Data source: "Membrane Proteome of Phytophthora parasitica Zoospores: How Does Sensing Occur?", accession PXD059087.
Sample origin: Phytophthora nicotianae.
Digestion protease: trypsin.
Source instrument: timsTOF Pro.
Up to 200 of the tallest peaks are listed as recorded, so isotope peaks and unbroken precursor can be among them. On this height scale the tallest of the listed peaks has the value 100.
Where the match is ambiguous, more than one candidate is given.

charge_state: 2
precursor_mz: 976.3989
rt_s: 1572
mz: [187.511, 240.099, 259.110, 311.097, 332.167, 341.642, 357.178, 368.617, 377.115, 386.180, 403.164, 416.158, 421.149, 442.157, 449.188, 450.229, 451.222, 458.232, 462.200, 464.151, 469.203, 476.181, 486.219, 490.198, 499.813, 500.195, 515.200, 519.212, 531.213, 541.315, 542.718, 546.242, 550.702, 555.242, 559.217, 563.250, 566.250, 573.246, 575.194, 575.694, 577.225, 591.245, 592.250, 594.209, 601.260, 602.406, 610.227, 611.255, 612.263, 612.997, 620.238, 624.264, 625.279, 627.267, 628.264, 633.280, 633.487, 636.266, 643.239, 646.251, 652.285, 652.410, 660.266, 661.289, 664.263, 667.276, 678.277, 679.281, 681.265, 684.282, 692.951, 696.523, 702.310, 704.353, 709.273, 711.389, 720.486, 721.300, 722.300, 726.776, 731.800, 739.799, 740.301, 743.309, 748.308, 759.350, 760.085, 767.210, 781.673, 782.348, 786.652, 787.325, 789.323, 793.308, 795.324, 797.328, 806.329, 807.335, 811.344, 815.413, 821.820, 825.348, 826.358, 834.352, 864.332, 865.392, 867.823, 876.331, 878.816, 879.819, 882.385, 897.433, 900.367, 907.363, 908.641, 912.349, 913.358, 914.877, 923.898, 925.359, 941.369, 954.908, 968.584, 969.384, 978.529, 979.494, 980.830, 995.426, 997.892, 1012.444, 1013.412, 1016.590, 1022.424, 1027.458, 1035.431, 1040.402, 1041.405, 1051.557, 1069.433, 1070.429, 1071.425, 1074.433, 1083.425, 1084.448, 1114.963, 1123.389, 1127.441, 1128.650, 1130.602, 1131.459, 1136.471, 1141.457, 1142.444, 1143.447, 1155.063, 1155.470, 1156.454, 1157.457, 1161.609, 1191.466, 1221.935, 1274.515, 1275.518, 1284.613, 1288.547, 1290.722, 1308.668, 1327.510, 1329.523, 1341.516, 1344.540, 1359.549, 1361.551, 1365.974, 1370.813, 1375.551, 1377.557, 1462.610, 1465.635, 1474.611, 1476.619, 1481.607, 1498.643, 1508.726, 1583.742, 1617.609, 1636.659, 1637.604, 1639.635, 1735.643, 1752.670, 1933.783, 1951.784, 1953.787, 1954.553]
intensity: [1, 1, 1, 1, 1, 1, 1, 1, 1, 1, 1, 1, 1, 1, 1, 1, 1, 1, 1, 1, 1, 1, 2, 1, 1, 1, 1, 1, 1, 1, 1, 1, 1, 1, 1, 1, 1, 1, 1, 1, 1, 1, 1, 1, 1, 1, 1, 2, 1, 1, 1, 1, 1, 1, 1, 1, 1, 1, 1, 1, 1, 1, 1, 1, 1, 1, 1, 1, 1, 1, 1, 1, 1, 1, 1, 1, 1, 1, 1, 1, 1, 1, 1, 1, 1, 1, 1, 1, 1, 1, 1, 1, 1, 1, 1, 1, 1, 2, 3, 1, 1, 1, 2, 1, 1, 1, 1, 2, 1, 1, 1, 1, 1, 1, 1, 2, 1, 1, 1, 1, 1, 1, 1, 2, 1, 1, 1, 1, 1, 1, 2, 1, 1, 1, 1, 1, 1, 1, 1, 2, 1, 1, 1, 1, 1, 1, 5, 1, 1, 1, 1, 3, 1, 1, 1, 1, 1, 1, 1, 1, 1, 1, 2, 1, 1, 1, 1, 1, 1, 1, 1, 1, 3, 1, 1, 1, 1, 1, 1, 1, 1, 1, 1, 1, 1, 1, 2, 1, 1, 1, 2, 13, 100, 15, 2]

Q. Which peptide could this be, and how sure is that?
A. {"SLDC[Propionamide]TSFGGTDGEC[Carbamidomethyl]EFR": "probable, 90%"}

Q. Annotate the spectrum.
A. 451.222 is y3, 462.200 is a4, 490.198 is b4, 563.250 is a5, 591.245 is b5, 592.250 is b5+i, 611.255 is y4, 612.263 is y4+i, 660.266 is b6-H2O, 678.277 is b6, 681.265 is y12²⁺, 731.800 is y13²⁺, 740.301 is y5, 797.328 is y6, 807.335 is b7-H2O, 825.348 is b7, 867.823 is y15-NH3²⁺, 876.331 is y15²⁺, 912.349 is y7, 913.358 is y7+i, 1013.412 is y8, 1022.424 is b10-H2O, 1070.429 is y9, 1071.425 is y9+i, 1127.441 is y10, 1155.470 is b11, 1274.515 is y11, 1275.518 is y11+i, 1341.516 is b13, 1344.540 is y12-NH3, 1361.551 is y12, 1462.610 is y13, 1636.659 is y14, 1951.784 is precursor